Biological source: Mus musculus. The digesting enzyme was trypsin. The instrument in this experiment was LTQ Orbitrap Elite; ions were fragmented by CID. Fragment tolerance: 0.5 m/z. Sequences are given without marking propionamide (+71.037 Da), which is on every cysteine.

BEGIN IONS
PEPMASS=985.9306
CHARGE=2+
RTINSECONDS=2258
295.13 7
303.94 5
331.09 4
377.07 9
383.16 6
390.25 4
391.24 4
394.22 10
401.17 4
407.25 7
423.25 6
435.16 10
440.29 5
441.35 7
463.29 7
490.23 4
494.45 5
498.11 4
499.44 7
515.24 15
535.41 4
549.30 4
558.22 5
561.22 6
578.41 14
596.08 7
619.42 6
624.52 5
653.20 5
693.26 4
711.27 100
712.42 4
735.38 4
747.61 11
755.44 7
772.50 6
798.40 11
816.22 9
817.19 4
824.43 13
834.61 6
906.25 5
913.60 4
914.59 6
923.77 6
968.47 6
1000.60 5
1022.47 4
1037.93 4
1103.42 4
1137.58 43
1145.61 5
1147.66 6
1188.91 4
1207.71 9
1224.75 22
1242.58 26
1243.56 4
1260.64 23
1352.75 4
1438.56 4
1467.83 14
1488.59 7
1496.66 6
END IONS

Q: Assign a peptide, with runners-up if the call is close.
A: DSTSLDQSPTDIPVHEDD
Confidence: 99%

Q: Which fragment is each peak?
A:
515.24	y4
619.42	b6
693.26	y6-H2O
711.27	y6
712.42	y6 13C
747.61	b7
816.22	b8-H2O
817.19	b8-H2O 13C
824.43	y7
913.60	b9-H2O
914.59	b9-NH3
1022.47	y9-H2O
1137.58	y10
1147.66	b11
1224.75	y11
1242.58	b12-H2O
1260.64	b12
1352.75	y12
1467.83	y13

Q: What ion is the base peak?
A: The peak at m/z 711.27 is assigned to y6, which represents the last 6 residues (PVHEDD), charge 1+.

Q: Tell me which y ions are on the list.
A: y4, y6, y7, y10, y11, y12 and y13.

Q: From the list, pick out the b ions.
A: b6, b7, b11 and b12.

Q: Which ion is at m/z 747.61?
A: The identity of the m/z 747.61 peak is b7: the first 7 residues (DSTSLDQ), charge 1+.